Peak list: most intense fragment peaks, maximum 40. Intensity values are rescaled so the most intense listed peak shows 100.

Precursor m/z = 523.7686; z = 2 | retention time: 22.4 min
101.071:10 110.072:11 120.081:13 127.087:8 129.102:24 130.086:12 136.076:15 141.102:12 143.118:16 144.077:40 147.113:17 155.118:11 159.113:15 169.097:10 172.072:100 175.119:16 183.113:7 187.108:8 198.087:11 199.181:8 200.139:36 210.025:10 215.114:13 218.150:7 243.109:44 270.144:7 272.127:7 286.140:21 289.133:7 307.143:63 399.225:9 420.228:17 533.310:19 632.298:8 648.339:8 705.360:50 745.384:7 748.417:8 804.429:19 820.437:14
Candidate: [Carbamidomethyl]-GGAVGDLLC[Carbamidomethyl]K
Certainty: moderate
Neutral mass: 1045.523 Da
Assignments: y1-H2O+ (129.102); y1-NH3+ (130.086); a2+ (144.077); y1+ (147.113); b2+ (172.072); a3+ (215.114); b3+ (243.109); internal GDL (286.140); y2-H2O+ (289.133); y2+ (307.143); internal GDLL (399.225); y3+ (420.228); y4+ (533.310); y5+ (648.339); y6+ (705.360); y7+ (804.429)

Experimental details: The sample analysed here came from Methylomonas sp. Cell lysate proteins (100 µg) in TEAB reduced with DTT, alkylated with IAA, trypsin-digested, desalted on Oasis HLB; nanoLC on PepMap C18 50 cm, 130 min gradient; Q Exactive Plus positive mode, data-dependent top 12. The sample: strain: DH-1; material: cells; medium: nitrate mineral salts medium with 20% methane. The digestion used trypsin. Which instrument and fragmentation? Q Exactive Plus and HCD.